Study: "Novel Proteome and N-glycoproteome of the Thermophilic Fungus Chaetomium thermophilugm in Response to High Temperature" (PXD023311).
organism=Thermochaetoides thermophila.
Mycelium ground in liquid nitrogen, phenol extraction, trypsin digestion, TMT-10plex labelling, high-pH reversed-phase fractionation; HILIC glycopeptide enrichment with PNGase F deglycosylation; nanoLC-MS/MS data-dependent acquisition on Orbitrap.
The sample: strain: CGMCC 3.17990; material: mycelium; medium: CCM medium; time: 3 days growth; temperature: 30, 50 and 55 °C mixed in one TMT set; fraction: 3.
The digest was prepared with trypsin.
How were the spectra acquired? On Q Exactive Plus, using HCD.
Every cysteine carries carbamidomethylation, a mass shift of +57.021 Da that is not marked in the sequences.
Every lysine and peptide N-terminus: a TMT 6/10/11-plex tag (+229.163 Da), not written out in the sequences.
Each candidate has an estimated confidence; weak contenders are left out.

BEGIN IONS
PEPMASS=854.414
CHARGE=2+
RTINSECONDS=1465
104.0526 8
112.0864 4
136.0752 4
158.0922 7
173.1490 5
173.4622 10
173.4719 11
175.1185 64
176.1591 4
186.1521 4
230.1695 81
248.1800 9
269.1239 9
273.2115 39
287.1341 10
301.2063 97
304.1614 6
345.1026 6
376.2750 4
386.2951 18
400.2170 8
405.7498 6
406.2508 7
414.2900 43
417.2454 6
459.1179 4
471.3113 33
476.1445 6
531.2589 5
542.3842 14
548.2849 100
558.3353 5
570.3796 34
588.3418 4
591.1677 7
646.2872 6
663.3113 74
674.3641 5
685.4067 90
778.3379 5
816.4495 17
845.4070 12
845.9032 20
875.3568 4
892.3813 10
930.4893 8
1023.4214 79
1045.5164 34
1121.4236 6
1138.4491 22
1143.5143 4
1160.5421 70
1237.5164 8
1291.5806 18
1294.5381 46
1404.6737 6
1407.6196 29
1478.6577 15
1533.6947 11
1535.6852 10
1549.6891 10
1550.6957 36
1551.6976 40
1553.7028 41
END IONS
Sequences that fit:
1) AIGVDMNDDMLER	99%
Mods: only the fixed ones; Theoretical neutral mass: 1706.8170 Da; Bonds covered: 12 of 12; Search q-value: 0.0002; From protein: Arsenite methyltransferase (CTHT_0041800, G0SAC6); Residues: 95-107
Ions assigned: 104.0526 (immonium M), 112.0864 (immonium R-NH3), 158.0922 (y1-NH3+), 175.1185 (y1+), 230.1695 (whole tag), 273.2115 (a1+), 287.1341 (y2-NH3+), 301.2063 (b1+), 304.1614 (y2+), 345.1026 (internal-NDD), 386.2951 (a2+), 400.2170 (y3-NH3+), 414.2900 (b2+), 417.2454 (y3+), 471.3113 (b3+), 476.1445 (internal-DMND), 531.2589 (y4-NH3+), 542.3842 (a4+), 548.2849 (y4+), 570.3796 (b4+), 646.2872 (y5-NH3+), 663.3113 (y5+), 685.4067 (b5+), 778.3379 (y6+), 816.4495 (b6+), 845.4070 (precursor-H2O++), 845.9032 (precursor-NH3++), 875.3568 (y7-NH3+), 892.3813 (y7+), 930.4893 (b7+), 1023.4214 (y8+), 1045.5164 (b8+), 1121.4236 (y9-NH3+), 1138.4491 (y9+), 1143.5143 (b9-NH3+), 1160.5421 (b9+), 1237.5164 (y10+), 1291.5806 (b10+), 1294.5381 (y11+), 1404.6737 (b11+), 1407.6196 (y12+)